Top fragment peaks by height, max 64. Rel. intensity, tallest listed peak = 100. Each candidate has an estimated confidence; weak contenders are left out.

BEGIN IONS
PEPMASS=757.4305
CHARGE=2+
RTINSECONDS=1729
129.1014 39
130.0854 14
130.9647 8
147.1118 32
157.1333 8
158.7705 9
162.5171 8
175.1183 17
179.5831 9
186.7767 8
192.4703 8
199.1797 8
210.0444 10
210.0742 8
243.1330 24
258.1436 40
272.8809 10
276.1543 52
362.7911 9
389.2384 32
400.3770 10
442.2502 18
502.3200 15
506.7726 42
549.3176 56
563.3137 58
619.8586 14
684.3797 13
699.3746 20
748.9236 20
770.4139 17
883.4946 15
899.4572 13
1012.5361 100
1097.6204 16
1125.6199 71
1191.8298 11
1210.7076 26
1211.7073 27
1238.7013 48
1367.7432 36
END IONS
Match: IGRDKEALEIIEK
Confidence: near certain, 99%
Modifications: none; Formula: C66H116N18O22; Precursor error: -3.1 ppm; Backbone bonds with an ion: 7 of 12; Protein match: YaiO beta-barrel domain-containing protein (Fjoh_3923, A5FCY8); Precursor neutral mass: 1512.846 Da; Order taken from the database: I1-E6
Annotated peaks: b9 = 1012.5361 | b10 = 1125.6199 | b10²⁺ = 563.3137 | y2 = 276.1543 | b11 = 1238.7013 | b9²⁺ = 506.7726 | y2-H2O = 258.1436 | y1-H2O = 129.1014 | b12 = 1367.7432 | y3 = 389.2384 | y1 = 147.1118 | a11+i = 1211.7073 | a11 = 1210.7076 | int LE = 243.1330 | precursor-NH3²⁺ = 748.9236 | b6 = 699.3746 | b8²⁺ = 442.2502 | b7 = 770.4139 | a10 = 1097.6204 | b8 = 883.4946 | y4 = 502.3200 | b11²⁺ = 619.8586 | y1-NH3 = 130.0854 | b12²⁺ = 684.3797

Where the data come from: The sample material stems from Flavobacterium johnsoniae UW101. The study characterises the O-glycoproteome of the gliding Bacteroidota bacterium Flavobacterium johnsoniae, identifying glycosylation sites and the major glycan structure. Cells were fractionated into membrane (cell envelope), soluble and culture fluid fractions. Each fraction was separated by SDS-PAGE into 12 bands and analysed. Sample conditions: strain: UW101; extract: SDS-PAGE gel bands, trypsin digest. The enzyme used for digestion was trypsin. Instrument for these spectra: Orbitrap Fusion Lumos.